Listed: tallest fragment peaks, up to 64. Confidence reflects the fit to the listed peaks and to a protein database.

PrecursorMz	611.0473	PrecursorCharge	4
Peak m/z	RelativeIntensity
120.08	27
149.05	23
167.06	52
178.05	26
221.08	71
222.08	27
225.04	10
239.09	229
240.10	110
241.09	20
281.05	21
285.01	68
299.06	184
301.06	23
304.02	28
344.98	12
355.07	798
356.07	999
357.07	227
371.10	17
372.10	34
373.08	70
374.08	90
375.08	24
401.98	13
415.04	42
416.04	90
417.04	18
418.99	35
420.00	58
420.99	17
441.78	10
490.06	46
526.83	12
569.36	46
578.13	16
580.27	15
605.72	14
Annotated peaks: no ion series assigned
What it could be: none found
Measured neutral mass: 2440.160 Da

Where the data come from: Source species: Homo sapiens. The sample: material: oocyte (single cell); time: metaphase II; treatment: in vitro maturation. For digestion, trypsin was used. Spectra were recorded on Q Exactive HF using HCD fragmentation.